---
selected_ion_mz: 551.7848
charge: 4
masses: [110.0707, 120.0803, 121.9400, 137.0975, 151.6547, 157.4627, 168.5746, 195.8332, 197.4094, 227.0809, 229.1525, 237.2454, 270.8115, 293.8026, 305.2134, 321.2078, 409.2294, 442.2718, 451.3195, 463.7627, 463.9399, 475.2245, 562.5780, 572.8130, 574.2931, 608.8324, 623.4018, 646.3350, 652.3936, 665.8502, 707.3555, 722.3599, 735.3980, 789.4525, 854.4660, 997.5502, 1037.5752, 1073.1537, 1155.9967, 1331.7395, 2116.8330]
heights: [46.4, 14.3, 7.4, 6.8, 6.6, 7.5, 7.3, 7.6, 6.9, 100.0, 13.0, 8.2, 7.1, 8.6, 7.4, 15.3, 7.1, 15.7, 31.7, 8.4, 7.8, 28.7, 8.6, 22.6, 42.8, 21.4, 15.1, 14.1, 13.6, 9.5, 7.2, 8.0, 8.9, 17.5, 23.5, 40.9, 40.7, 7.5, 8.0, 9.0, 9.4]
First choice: [TMTpro]-YLAHHAFANETAVGENR (high, 90%)
Precursor error: +0.3 ppm | Cleavages seen: 7 of 16 | Residues whose order the peaks leave open: Y1-A3, A8-A12, G14-R17
Interpreted peaks:
mz,ion
475.2245,y4
574.2931,y5
652.3936,b3
789.4525,b4
463.7627,b5++
997.5502,b6
572.8130,b7++
110.0707,immonium H
120.0803,immonium F
305.2134,cleaved tag

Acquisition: Protein digestion was performed with trypsin. The mass spectrometer used for acquisition was Orbitrap Exploris 480. Peaks come from MaxQuant's processed lists, in which most multiply charged fragments are given as 1+.